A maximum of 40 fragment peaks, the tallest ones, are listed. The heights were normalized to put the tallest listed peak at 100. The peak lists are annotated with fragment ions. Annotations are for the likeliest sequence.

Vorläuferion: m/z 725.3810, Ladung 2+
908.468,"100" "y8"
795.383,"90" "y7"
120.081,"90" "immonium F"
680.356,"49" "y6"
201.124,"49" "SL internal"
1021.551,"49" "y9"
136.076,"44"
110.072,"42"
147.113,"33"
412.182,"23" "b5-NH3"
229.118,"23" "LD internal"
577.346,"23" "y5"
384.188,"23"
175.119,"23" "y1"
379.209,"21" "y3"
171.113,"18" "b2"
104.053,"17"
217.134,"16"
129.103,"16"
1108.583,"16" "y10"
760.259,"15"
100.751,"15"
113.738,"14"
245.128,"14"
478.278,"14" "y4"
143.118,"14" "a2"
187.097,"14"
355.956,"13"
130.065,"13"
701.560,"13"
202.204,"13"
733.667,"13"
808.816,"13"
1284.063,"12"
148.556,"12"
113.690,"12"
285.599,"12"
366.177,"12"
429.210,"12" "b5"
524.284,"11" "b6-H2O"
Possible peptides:
1. LGGNSLLDCVVFGR | 0.99
PTMs: none; Formula: C63H104N18O19S; Theoretical neutral mass: 1448.7446 Da; Error: +2.0 ppm; Bond coverage: 10 of 13; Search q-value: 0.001; Precursor neutral mass: 1448.747 Da; Order not shown by the fragments: L1-G2, G3-N4, F12-G13

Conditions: Enzyme: trypsin. The spectra were recorded on Q Exactive.